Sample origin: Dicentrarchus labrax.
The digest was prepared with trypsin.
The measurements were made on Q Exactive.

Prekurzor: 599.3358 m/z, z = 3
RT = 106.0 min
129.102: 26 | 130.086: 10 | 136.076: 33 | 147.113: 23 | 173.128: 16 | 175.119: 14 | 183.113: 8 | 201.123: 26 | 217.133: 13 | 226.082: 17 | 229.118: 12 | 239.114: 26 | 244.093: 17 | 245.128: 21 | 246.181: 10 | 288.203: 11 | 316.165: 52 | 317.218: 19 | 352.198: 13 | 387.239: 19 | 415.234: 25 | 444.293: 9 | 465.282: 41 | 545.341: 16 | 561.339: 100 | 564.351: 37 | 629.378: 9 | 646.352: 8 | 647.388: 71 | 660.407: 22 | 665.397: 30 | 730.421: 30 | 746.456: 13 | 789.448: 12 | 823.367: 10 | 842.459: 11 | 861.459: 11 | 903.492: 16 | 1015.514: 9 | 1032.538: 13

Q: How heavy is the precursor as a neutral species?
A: From (m/z − 1.00728) × 3 we get 1794.986 Da.

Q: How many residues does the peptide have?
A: 16 residues long.

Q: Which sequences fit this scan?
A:
1. HTLLVTVENEVPFAVK | 99%

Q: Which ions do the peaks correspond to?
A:
129.102 y1-H2O+
130.086 y1-NH3+
147.113 y1+
173.128 int VT-CO
183.113 int VT-H2O
201.123 int VT
217.133 int PF-CO
226.082 int EN-H2O
229.118 int VE
239.114 b2+
244.093 int EN
245.128 int PF
246.181 y2+
316.165 int PFA
317.218 y3+
352.198 b3+
415.234 int VPFA
465.282 b4+
561.339 y5+
564.351 b5+
647.388 b6-H2O+
660.407 y6+
665.397 b6+
746.456 b7-H2O+
789.448 y7+
903.492 y8+
1015.514 y9-NH3+
1032.538 y9+

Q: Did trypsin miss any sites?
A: No site was missed.

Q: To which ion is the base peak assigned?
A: The annotation at m/z 561.339 is y5+, which stands for the last 5 residues (PFAVK), charge 1+.

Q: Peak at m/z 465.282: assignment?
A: Peak at m/z 465.282, assigned b4+: the first 4 residues (HTLL), charge 1+.

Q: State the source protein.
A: Cadherin-1 (LOC127376287, A0A8P4KM51), residues 496 to 511.